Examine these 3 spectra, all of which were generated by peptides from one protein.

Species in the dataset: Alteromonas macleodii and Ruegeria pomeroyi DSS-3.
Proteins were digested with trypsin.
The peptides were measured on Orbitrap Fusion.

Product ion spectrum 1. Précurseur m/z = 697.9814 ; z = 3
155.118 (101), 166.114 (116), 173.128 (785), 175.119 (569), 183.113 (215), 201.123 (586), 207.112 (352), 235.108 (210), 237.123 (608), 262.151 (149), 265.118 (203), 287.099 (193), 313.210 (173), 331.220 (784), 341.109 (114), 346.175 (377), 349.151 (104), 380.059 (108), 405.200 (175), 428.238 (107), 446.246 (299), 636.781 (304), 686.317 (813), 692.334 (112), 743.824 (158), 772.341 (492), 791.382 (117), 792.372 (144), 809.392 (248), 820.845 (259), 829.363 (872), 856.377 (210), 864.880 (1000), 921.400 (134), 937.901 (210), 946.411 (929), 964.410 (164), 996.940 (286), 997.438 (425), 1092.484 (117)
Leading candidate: VTYANGDVYQGDFTDDRR
Reliability: very strong
Fragment annotation:
- 166.114: y2++
- 173.128: a2+
- 175.119: y1+
- 183.113: b2-H2O+
- 201.123: b2+
- 207.112: YA-CO internal
- 235.108: YA internal
- 237.123: TY-CO internal
- 265.118: TY internal
- 287.099: NGD internal
- 313.210: y2-H2O+
- 331.220: y2+
- 346.175: b3-H2O+
- 349.151: YAN internal
- 405.200: y6++
- 428.238: y3-H2O+
- 446.246: y3+
- 636.781: y10++
- 686.317: y11++
- 743.824: y12++
- 772.341: y13++
- 791.382: y6-H2O+
- 809.392: y6+
- 820.845: y14-NH3++
- 829.363: y14++
- 864.880: y15++
- 937.901: y16-NH3++
- 946.411: y16++
- 964.410: y8-NH3+
- 996.940: y17++
- 997.438: y17++ 13C

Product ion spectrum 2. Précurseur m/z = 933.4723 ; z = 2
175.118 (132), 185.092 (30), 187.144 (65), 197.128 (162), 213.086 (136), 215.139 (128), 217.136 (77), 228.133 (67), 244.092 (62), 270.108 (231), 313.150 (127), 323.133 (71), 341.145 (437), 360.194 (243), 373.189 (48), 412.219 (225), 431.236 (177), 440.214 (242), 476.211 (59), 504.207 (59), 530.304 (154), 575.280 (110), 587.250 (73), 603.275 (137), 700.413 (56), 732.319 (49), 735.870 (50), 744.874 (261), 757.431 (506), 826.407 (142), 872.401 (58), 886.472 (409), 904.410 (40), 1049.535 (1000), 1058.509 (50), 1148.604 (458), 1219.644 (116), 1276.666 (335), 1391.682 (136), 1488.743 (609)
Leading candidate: ITYPDGAVYEGGIVAGQR
Reliability: very strong
Fragment annotation:
- 175.118: y1+
- 185.092: PD-CO internal
- 187.144: a2+
- 197.128: b2-H2O+
- 213.086: PD internal
- 215.139: b2+
- 228.133: GAV internal
- 244.092: DGA internal
- 270.108: PDG internal
- 341.145: PDGA internal
- 360.194: y3+
- 431.236: y4+
- 440.214: PDGAV internal
- 530.304: y5+
- 603.275: PDGAVY internal
- 700.413: y7+
- 735.870: y15-H2O++
- 744.874: y15++
- 757.431: y8+
- 826.407: y16++
- 886.472: y9+
- 1049.535: y10+
- 1148.604: y11+
- 1219.644: y12+
- 1276.666: y13+
- 1391.682: y14+
- 1488.743: y15+

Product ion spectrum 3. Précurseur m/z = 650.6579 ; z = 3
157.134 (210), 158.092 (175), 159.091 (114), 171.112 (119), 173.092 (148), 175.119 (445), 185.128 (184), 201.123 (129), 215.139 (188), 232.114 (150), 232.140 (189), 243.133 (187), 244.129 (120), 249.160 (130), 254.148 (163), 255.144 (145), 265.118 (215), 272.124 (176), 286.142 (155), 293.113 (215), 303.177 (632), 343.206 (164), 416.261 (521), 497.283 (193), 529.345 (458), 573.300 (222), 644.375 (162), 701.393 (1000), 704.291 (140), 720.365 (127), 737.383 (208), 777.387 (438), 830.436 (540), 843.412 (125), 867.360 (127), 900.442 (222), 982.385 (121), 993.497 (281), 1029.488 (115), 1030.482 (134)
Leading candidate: GTLTQANGDVYEGDLIAGR
Reliability: very strong
Fragment annotation:
- 157.134: IA-CO internal
- 158.092: y1-NH3+
- 175.119: y1+
- 185.128: IA internal
- 215.139: TL internal
- 232.140: y2+
- 254.148: b3-H2O+
- 265.118: YE-CO internal
- 272.124: GDV internal
- 293.113: YE internal
- 303.177: y3+
- 416.261: y4+
- 529.345: y5+
- 644.375: y6+
- 701.393: y7+
- 830.436: y8+
- 993.497: y9+
Probably co-isolated: C(+57.02)VWHTSGETLGFTEAPR/3 at m/z 649.97, with y3+ 343.206, y5+ 573.300, y6+ 720.365, y7+ 777.387

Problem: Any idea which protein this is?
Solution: MORN repeat protein (SPO0425, Q5LWB7, Ruegeria pomeroyi).

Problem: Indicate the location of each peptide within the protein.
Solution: ITYPDGAVYEGGIVAGQR (168-185), GTLTQANGDVYEGDLIAGR (212-230), VTYANGDVYQGDFTDDRR (237-254).

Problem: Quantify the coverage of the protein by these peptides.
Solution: In residues: 55 of 470, or 12%.